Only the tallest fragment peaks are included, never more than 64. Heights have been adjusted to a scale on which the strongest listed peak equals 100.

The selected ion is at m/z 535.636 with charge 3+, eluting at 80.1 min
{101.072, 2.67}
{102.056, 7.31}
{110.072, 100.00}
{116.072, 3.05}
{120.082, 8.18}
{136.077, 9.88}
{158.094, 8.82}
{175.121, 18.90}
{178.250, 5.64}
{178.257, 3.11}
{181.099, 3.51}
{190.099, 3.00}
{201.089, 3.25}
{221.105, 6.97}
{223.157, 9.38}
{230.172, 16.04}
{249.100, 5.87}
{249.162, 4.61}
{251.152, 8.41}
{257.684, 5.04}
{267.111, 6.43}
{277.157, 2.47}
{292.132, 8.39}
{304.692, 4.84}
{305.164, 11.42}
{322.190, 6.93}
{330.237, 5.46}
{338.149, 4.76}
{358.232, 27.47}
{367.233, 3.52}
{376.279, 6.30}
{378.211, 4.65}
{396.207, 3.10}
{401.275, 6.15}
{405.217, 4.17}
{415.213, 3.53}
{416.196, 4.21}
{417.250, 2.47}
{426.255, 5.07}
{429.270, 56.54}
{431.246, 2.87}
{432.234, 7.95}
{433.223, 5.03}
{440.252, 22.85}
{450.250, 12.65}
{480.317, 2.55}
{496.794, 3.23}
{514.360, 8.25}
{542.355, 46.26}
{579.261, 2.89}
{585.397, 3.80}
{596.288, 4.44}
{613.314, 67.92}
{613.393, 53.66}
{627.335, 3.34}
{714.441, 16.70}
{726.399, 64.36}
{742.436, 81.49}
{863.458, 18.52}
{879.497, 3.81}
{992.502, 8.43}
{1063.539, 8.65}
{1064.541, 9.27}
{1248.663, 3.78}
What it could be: {"[TMT6plex]-QAIAEHLYQFR": "99%"}
Mods: a TMT 6/10/11-plex tag on the N-terminus
Formula: C71[13C]4H114N19[15N]O19
Matched intensity: 91%
Bonds covered: 10 of 10
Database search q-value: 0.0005
Observed mass: 1603.886 Da
Order taken from the database: none
Marked peaks:
{101.072, 2.67} <Imm-Q>
{102.056, 7.31} <Imm-E>
{110.072, 100.00} <Imm-H>
{116.072, 3.05} <n/a>
{120.082, 8.18} <Imm-F>
{136.077, 9.88} <Imm-Y>
{158.094, 8.82} <y1-NH3>
{175.121, 18.90} <y1>
{178.250, 5.64} <n/a>
{178.257, 3.11} <n/a>
{181.099, 3.51} <n/a>
{190.099, 3.00} <n/a>
{201.089, 3.25} <int. AE>
{221.105, 6.97} <n/a>
{223.157, 9.38} <int. HL-CO>
{230.172, 16.04} <tag ion>
{249.100, 5.87} <int. EH-H2O>
{249.162, 4.61} <int. LY-CO>
{251.152, 8.41} <int. HL>
{257.684, 5.04} <n/a>
{267.111, 6.43} <int. EH>
{277.157, 2.47} <int. LY>
{292.132, 8.39} <int. YQ>
{304.692, 4.84} <n/a>
{305.164, 11.42} <y2-NH3>
{322.190, 6.93} <y2>
{330.237, 5.46} <a1>
{338.149, 4.76} <int. AEH>
{358.232, 27.47} <b1>
{367.233, 3.52} <n/a>
{376.279, 6.30} <n/a>
{378.211, 4.65} <n/a>
{396.207, 3.10} <n/a>
{401.275, 6.15} <a2>
{405.217, 4.17} <int. LYQ>
{415.213, 3.53} <n/a>
{416.196, 4.21} <n/a>
{417.250, 2.47} <n/a>
{426.255, 5.07} <n/a>
{429.270, 56.54} <b2>
{431.246, 2.87} <b6-H2O^2>
{432.234, 7.95} <y6^2>
{433.223, 5.03} <y3-NH3>
{440.252, 22.85} <b6^2>
{450.250, 12.65} <y3>
{480.317, 2.55} <n/a>
{496.794, 3.23} <b7^2>
{514.360, 8.25} <a3>
{542.355, 46.26} <b3>
{579.261, 2.89} <n/a>
{585.397, 3.80} <a4>
{596.288, 4.44} <y4-NH3>
{613.314, 67.92} <y4>
{613.393, 53.66} <b4>
{627.335, 3.34} <n/a>
{714.441, 16.70} <a5>
{726.399, 64.36} <y5>
{742.436, 81.49} <b5>
{863.458, 18.52} <y6>
{879.497, 3.81} <b6>
{992.502, 8.43} <y7>
{1063.539, 8.65} <y8>
{1064.541, 9.27} <y8+i>
{1248.663, 3.78} <n/a>

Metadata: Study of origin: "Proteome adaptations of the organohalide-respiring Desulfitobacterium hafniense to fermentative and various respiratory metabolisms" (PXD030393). The sample originates from Desulfitobacterium hafniense DCB-2. The sample: strain: DCB-2; material: cells; extract: OFF-Gel peptide fraction; fraction: 09. The digest was prepared with trypsin. Setup: Orbitrap Fusion Lumos, HCD.